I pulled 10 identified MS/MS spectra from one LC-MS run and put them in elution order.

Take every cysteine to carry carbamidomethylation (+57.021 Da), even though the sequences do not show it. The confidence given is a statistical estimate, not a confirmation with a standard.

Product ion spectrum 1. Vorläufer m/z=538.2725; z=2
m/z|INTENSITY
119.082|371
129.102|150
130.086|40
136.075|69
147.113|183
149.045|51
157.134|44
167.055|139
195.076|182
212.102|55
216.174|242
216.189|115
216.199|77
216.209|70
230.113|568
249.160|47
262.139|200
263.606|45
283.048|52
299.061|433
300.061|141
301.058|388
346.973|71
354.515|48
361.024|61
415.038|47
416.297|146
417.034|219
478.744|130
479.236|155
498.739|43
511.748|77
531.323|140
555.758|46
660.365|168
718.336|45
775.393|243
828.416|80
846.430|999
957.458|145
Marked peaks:
- y1-H2O, 129.102
- y1-NH3, 130.086
- y1, 147.113
- b2-H2O, 212.102
- b2, 230.113
- y3, 416.297
- y8-H2O^2, 478.744
- y8-NH3^2, 479.236
- y4, 531.323
- y5, 660.365
- y6, 775.393
- y7-H2O, 828.416
- y7, 846.430
- y8-NH3, 957.458
Suggested sequence: TQADEDRIK
Match confidence: confident
Modified residues: none
Precursor mass error: -0.1 ppm
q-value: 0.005

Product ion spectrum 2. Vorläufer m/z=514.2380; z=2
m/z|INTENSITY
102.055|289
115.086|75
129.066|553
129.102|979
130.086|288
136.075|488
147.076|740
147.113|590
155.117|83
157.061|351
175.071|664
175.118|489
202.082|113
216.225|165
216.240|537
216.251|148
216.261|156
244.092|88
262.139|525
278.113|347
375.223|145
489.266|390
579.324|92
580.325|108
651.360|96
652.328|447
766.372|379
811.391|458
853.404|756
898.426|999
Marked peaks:
- y1-H2O, 129.102
- y1-NH3, 130.086
- imm(Y), 136.075
- a2, 147.076
- y1, 147.113
- b2-H2O, 157.061
- b2, 175.071
- int(SN), 202.082
- b3-H2O, 244.092
- y2, 262.139
- int(NY), 278.113
- y3, 375.223
- y4, 489.266
- y5, 652.328
- y6, 766.372
- y7, 853.404
Suggested sequence: SSSNYNLDK
Match confidence: confident
Modified residues: none
Precursor mass error: -0.3 ppm
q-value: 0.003

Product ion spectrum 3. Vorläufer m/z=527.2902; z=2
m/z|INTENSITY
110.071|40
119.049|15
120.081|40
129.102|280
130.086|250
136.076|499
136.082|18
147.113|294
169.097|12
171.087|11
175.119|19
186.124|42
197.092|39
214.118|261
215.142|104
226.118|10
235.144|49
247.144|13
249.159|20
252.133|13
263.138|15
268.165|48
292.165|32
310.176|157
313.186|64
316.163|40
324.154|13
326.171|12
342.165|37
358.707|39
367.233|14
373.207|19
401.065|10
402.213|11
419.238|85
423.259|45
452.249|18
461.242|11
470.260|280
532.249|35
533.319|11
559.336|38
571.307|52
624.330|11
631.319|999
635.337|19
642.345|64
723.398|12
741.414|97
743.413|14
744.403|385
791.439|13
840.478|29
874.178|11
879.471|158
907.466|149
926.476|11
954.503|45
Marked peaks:
- y1-H2O, 129.102
- y1-NH3, 130.086
- imm(Y), 136.076
- y1, 147.113
- a2, 235.144
- b2, 263.138
- y2-H2O, 292.165
- y2, 310.176
- b5^2, 316.163
- int(PDI), 326.171
- b3-NH3, 402.213
- b3, 419.238
- y3, 423.259
- int(YRPD), 532.249
- b5, 631.319
- y5, 635.337
- b6, 744.403
- y6, 791.439
- a7, 879.471
- b7, 907.466
- y7, 954.503
Suggested sequence: VYRPDIYK
Match confidence: confident
Modified residues: none
Precursor mass error: +0.3 ppm
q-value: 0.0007

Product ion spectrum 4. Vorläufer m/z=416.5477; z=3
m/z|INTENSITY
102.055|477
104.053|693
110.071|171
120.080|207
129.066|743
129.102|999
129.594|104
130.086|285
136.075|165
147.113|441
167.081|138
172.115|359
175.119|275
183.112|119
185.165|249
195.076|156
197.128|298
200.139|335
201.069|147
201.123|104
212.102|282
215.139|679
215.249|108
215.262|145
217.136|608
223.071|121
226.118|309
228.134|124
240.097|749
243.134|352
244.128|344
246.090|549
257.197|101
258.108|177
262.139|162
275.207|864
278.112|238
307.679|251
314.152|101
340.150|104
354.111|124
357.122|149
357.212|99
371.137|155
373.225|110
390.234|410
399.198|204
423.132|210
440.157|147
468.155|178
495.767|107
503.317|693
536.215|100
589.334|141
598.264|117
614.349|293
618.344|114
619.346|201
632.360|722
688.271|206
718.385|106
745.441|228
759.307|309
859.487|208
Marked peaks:
- a1, 102.055
- imm(M), 104.053
- y1-H2O, 129.102
- y2-NH3^2, 129.594
- y1-NH3, 130.086
- y1, 147.113
- b2-H2O, 240.097
- y2-H2O, 257.197
- b2, 258.108
- y2, 275.207
- y5-H2O^2, 307.679
- int(IDK), 357.212
- b3-H2O, 371.137
- y6^2, 373.225
- y3, 390.234
- y8^2, 495.767
- y4, 503.317
- b5-H2O, 598.264
- y5-H2O, 614.349
- y5, 632.360
- y6, 745.441
- y7, 859.487
Suggested sequence: EQMNIEIDKK
Match confidence: confident
Modified residues: none
Precursor mass error: -1.2 ppm
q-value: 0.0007

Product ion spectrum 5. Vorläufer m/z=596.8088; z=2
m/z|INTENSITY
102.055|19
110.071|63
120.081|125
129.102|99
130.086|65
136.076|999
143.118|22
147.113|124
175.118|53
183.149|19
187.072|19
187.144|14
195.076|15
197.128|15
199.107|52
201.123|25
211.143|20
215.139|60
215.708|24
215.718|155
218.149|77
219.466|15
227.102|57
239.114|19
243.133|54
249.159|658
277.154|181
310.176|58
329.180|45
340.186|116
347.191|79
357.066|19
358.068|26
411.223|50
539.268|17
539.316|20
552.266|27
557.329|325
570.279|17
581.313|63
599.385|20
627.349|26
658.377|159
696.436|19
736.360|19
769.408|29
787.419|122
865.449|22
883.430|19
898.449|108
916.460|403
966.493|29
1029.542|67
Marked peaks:
- imm(E), 102.055
- y1-H2O, 129.102
- y1-NH3, 130.086
- imm(Y), 136.076
- y1, 147.113
- int(PL-CO), 183.149
- int(TP), 199.107
- y2-NH3, 201.123
- int(PL), 211.143
- int(LE-CO), 215.139
- y2, 218.149
- int(LE), 243.133
- a2, 249.159
- b2, 277.154
- y3-H2O, 329.180
- int(PLE), 340.186
- y3, 347.191
- int(PLEA), 411.223
- y5-H2O, 539.316
- y5, 557.329
- y6, 658.377
- y7-H2O, 769.408
- y7, 787.419
- y8-H2O, 898.449
- y8, 916.460
- y9, 1029.542
Suggested sequence: YLEETPLEAK
Match confidence: confident
Modified residues: none
Precursor mass error: +0.6 ppm
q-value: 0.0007

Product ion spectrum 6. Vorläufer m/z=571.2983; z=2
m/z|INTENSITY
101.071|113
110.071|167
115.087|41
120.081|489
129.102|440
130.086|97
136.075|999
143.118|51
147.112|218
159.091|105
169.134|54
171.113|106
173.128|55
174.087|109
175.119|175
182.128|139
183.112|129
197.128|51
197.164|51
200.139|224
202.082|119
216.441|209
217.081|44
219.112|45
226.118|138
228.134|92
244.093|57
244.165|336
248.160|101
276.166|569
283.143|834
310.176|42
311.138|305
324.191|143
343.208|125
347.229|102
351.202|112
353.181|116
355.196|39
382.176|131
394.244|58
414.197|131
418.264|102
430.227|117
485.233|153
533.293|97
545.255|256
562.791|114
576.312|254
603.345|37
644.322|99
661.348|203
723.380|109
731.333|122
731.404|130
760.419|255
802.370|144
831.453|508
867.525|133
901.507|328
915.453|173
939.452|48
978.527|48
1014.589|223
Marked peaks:
- imm(Q), 101.071
- imm(F), 120.081
- y1-H2O, 129.102
- y1-NH3, 130.086
- imm(Y), 136.075
- int(AV-CO), 143.118
- y1, 147.112
- int(AV), 171.113
- int(VQ-CO), 200.139
- int(FA), 219.112
- int(VQ), 228.134
- int(QD), 244.093
- y2, 248.160
- a2, 283.143
- b2, 311.138
- y3, 347.229
- b3, 382.176
- int(AVQD), 414.197
- y4, 418.264
- y5, 533.293
- prec-NH3^2, 562.791
- y6-NH3, 644.322
- y6, 661.348
- y7, 760.419
- y8, 831.453
- y9, 978.527
Suggested sequence: YFAVQDAVTK
Match confidence: confident
Modified residues: none
Precursor mass error: +0.5 ppm
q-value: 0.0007

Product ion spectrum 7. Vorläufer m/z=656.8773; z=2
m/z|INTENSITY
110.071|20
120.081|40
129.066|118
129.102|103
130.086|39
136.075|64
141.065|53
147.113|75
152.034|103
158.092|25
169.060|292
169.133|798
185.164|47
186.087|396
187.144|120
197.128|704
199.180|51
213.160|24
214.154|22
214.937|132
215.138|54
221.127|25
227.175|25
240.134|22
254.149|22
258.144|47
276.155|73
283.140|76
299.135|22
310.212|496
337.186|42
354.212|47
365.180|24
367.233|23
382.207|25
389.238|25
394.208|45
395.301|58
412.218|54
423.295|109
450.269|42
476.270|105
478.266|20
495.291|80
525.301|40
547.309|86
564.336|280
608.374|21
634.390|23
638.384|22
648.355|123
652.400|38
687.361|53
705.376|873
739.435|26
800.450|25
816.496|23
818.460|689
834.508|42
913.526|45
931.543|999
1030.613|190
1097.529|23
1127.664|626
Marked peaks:
- y1-H2O, 129.102
- y1-NH3, 130.086
- y1, 147.113
- a2, 158.092
- b2-NH3, 169.060
- int(PV-CO), 169.133
- int(VL-CO), 185.164
- b2, 186.087
- int(PV), 197.128
- int(LI-CO), 199.180
- int(VL), 213.160
- int(LI), 227.175
- y2-H2O, 258.144
- y2, 276.155
- b3, 283.140
- int(PVL), 310.212
- a4, 354.212
- b4-NH3, 365.180
- b4, 382.207
- y3, 389.238
- int(PVLI), 423.295
- y4, 476.270
- b5-NH3, 478.266
- b5, 495.291
- y5, 547.309
- y11^2, 564.336
- b6, 608.374
- y6, 648.355
- y7-H2O, 687.361
- y7, 705.376
- y8-H2O, 800.450
- y8, 818.460
- y9-H2O, 913.526
- y9, 931.543
- y10, 1030.613
- y11, 1127.664
Suggested sequence: GQPVLIGTASIEK
Match confidence: confident
Modified residues: none
Precursor mass error: +0.2 ppm
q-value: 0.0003

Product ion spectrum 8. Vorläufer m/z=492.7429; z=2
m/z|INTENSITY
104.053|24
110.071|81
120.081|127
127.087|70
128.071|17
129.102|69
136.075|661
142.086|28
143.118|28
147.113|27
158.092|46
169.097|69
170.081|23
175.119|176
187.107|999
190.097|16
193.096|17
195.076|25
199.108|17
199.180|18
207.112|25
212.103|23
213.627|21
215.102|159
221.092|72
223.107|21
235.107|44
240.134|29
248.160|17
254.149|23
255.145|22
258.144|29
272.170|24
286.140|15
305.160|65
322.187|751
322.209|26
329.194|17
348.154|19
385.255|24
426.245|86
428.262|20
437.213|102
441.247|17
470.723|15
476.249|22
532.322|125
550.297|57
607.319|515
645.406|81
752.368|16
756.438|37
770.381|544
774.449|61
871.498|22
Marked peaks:
- imm(F), 120.081
- imm(Y), 136.075
- y1-NH3, 158.092
- y1, 175.119
- a2, 187.107
- int(YG-CO), 193.096
- b2, 215.102
- int(YG), 221.092
- int(GID), 286.140
- y2-NH3, 305.160
- y2, 322.187
- y3, 437.213
- y4, 550.297
- y5, 607.319
- y6-H2O, 752.368
- y6, 770.381
Suggested sequence: DVYGIDFR
Match confidence: confident
Modified residues: none
Precursor mass error: +0.0 ppm
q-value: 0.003

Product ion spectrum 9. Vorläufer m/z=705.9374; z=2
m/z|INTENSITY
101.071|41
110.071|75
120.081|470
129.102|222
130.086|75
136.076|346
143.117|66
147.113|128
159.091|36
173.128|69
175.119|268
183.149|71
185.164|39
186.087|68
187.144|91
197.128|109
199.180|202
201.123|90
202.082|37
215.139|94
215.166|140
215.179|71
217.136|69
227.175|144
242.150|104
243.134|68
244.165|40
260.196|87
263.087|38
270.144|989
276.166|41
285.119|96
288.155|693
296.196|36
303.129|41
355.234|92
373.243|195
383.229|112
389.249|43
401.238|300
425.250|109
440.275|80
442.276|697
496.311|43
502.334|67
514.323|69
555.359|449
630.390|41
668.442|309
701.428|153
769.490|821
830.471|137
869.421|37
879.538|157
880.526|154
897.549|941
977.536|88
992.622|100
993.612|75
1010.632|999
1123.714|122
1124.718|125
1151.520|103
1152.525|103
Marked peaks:
- imm(Q), 101.071
- int(SL-CO), 173.128
- y1, 175.119
- int(TL-CO), 187.144
- int(PV), 197.128
- int(LI-CO), 199.180
- int(SL), 201.123
- int(TL), 215.139
- int(LI), 227.175
- int(LQ), 242.150
- b3-H2O, 270.144
- b3, 288.155
- int(ILQ), 355.234
- a4, 373.243
- b4-H2O, 383.229
- b4, 401.238
- y4-NH3, 425.250
- y8-H2O^2, 440.275
- y4, 442.276
- b5-H2O, 496.311
- b5, 514.323
- y5, 555.359
- y6, 668.442
- y7, 769.490
- y8-H2O, 879.538
- y8-NH3, 880.526
- y8, 897.549
- y9-H2O, 992.622
- y9-NH3, 993.612
- y9, 1010.632
- y10, 1123.714
- y10 iso1, 1124.718
Suggested sequence: SSLILQTLLPVAR
Match confidence: confident
Modified residues: none
Precursor mass error: -0.2 ppm
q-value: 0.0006

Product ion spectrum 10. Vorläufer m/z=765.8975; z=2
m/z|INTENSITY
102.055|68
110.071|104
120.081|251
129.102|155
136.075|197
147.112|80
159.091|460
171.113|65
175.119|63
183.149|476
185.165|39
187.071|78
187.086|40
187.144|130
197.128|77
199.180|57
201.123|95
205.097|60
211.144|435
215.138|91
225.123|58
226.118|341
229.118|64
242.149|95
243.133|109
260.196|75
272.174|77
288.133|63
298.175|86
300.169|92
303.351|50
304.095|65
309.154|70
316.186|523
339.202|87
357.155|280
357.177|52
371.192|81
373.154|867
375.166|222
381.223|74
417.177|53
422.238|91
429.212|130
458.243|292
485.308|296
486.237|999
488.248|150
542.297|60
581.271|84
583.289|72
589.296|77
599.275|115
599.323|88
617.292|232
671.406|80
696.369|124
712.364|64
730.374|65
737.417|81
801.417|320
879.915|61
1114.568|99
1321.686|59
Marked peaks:
- imm(E), 102.055
- imm(W), 159.091
- y2-H2O, 201.123
- y3-H2O, 298.175
- y3, 316.186
- int(IPQ), 339.202
- b3-H2O, 357.155
- int(PQM[+15.9949]), 373.154
- b3, 375.166
- int(WLE), 429.212
- int(IPQM[+15.9949]), 486.237
- b4, 488.248
- int(WLEI), 542.297
- int(PQM[+15.9949]IP), 583.289
- a5, 589.296
- b5, 617.292
- int(PQM[+15.9949]IPL), 696.369
- b6-H2O, 712.364
- b6, 730.374
- y7-CH4SO, 737.417
- y7, 801.417
Suggested sequence: STWLEIPQM[+15.9949]IPLS
Match confidence: fairly confident
Modified residues: oxidation on M9
Precursor mass error: +0.3 ppm
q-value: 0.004

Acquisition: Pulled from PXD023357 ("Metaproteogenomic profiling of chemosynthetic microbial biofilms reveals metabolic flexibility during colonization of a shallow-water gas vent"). Sample conditions: organism: microbial mat metagenome (Epsilon- and Gammaproteobacteria); material: filamentous microbial biofilm; setting: shallow-water marine gas vent, about 3 m depth; extract: total protein, Laemmli buffer and urea, in-gel trypsin digest; method: label-free nanoLC-MS/MS, C18, Q Exactive HF, data-dependent acquisition. Proteins were digested with trypsin.